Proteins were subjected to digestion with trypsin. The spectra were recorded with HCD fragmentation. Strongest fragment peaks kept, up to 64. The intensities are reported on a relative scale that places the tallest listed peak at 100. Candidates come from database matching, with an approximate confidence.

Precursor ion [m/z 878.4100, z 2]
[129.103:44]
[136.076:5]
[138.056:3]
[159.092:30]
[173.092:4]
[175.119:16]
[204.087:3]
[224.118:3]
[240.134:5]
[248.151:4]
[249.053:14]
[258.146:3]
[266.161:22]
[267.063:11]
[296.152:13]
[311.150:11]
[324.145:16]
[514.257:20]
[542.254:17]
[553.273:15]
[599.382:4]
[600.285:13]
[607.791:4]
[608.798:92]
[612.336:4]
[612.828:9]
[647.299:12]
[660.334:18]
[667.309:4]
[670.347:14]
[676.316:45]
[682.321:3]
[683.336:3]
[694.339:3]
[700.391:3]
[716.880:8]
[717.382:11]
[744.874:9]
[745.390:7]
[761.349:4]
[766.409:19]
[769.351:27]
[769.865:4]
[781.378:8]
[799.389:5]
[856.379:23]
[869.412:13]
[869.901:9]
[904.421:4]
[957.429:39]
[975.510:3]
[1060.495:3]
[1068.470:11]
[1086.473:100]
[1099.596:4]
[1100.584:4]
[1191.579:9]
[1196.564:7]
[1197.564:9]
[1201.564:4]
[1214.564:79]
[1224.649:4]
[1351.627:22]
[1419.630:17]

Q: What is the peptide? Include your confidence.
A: FAWHKETSSEYQSR
Match confidence: 99%

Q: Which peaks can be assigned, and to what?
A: 175.119 -> y1, 553.273 -> y4, 682.321 -> y5, 769.351 -> y6, 856.379 -> y7, 957.429 -> y8, 1086.473 -> y9, 1214.564 -> y10, 607.791 -> y10²⁺, 1351.627 -> y11, 676.316 -> y11²⁺, 542.254 -> b4, 670.347 -> b5, 799.389 -> b6, 1068.470 -> y9-H2O, 1196.564 -> y10-H2O, 667.309 -> y11-H2O²⁺, 781.378 -> b6-H2O, 514.257 -> a4, 869.412 -> prec-H2O²⁺, 869.901 -> prec-NH3²⁺, 240.134 -> int KE-H2O, 258.146 -> int KE, 266.161 -> int HK, 296.152 -> int WH-CO, 324.145 -> int WH, 136.076 -> imm. Y, 159.092 -> imm. W, 1197.564 -> y10-H2O+i